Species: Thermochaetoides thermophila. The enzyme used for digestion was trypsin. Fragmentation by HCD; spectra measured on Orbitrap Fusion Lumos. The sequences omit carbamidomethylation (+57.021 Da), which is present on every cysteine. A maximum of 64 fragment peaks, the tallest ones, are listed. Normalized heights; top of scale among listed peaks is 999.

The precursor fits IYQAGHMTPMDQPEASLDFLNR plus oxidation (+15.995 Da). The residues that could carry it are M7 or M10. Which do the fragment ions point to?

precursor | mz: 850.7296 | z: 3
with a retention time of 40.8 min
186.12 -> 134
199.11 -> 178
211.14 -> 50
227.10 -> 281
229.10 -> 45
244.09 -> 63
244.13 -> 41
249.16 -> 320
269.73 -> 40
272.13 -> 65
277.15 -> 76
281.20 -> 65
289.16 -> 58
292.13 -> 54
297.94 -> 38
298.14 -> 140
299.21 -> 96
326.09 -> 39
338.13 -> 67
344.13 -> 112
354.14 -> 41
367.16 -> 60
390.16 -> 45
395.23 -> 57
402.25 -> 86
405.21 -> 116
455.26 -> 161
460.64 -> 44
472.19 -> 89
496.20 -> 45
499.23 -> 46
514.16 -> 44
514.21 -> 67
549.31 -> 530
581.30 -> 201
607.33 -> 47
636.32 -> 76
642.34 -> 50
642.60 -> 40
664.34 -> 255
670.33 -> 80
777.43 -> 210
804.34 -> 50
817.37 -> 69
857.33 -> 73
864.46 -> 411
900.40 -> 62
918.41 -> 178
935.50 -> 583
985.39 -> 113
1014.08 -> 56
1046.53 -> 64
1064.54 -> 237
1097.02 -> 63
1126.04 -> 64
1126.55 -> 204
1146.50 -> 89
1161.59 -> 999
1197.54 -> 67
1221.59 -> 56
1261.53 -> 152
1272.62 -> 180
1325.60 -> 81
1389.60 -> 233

Localized to M7: IYQAGHM[Oxidation]TPMDQPEASLDFLNR. b7 at 817.37 and b8 at 918.41 will fit M7 but will not fit M10.

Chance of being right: 99%
Labelled peaks: 289.16 is y2, 402.25 is y3, 549.31 is y4, 664.34 is y5, 777.43 is y6, 864.46 is y7, 935.50 is y8, 1064.54 is y9, 1161.59 is y10, 581.30 is y10^2, 277.15 is b2, 405.21 is b3, 670.33 is b6, 817.37 is b7, 918.41 is b8, 1146.50 is b10, 1261.53 is b11, 1389.60 is b12, 272.13 is y2-17, 1046.53 is y9-18, 1272.62 is y11-17, 636.32 is y11-18^2, 900.40 is b8-18, 499.23 is b9-18^2, 1197.54 is b11-64, 1325.60 is b12-64, 249.16 is a2, 642.34 is a6, 199.11 is TP internal, 227.10 is PE internal, 229.10 is PM internal, 244.09 is DQ internal, 292.13 is YQ internal, 298.14 is PEA internal, 344.13 is PMD internal, 472.19 is PMDQ internal